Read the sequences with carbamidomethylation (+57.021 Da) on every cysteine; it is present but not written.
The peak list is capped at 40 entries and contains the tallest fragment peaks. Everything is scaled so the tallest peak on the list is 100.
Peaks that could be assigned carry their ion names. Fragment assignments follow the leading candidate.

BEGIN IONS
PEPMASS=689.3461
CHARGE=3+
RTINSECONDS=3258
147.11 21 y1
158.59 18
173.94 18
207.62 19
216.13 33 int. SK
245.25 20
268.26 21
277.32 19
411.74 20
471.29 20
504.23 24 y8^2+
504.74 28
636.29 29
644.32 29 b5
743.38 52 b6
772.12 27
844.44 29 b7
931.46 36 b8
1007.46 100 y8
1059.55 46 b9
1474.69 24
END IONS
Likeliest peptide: RVDCIVTSKPLDEEYNK
Reliability: fairly high, 90%
Runners-up: nothing close
Calculated mass: 2065.0150 Da
Mass error: +0.7 ppm
Intensity explained: 58%
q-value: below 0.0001
Neutral mass: 2065.016 Da
Residues whose order the peaks leave open: R1-I5, P10-N16

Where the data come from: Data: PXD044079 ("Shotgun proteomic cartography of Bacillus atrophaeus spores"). The sample material stems from Bacillus atrophaeus ATCC 9372. Recorded for this sample: strain: ATCC 9372; material: spores; extract: SDS-PAGE single band, trypsin digest. The proteins had been digested by trypsin. Which instrument? Q Exactive HF.